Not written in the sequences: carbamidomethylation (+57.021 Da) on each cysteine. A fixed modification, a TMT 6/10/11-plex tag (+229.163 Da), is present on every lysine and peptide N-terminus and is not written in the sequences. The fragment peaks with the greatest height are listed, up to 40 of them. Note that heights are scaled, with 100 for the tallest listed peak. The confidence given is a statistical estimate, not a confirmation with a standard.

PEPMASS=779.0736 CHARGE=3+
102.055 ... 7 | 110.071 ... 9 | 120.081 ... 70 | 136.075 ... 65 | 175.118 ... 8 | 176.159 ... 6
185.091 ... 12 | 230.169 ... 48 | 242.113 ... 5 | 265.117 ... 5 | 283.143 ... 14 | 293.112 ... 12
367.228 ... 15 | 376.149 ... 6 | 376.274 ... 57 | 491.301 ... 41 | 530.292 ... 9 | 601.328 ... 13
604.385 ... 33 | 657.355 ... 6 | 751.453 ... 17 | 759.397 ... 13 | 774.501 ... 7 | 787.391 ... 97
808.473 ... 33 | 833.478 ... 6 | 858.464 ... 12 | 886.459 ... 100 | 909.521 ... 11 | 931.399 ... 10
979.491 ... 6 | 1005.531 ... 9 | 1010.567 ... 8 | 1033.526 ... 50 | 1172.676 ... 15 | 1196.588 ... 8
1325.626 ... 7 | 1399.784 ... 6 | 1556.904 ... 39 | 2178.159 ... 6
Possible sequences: {"HYAGEVFYETTGFLDK": 0.99}
Modified residues: only the fixed ones | Precursor error: +2.2 ppm | Matched intensity: 83% | Bond coverage: 14 of 15 | From protein: Myosin VIIa (NEMVEDRAFT_v1g162932, A7RUQ0) | Residues: 376-391 | Taxon: Nematostella vectensis | Observed mass: 2334.199 Da | Order taken from the database: G4-E5
Fragment assignments: immonium E = 102.055; immonium H = 110.071; immonium F = 120.081; immonium Y = 136.075; intact tag = 230.169; internal-YE-CO = 265.117; internal-YE = 293.112; b1 = 367.228; y1 = 376.274; y2 = 491.301; b2 = 530.292; b3 = 601.328; y3 = 604.385; y4 = 751.453; a5 = 759.397; b5 = 787.391; y5 = 808.473; a6 = 858.464; b6 = 886.459; y6 = 909.521; a7 = 1005.531; y7 = 1010.567; b7 = 1033.526; b8 = 1196.588; b9 = 1325.626

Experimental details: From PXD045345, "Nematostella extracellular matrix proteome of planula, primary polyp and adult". Sample: Nematostella vectensis. Recorded for this sample: material: decellularized mesoglea (extracellular matrix). The peptides result from digestion with trypsin. MS used: Q Exactive.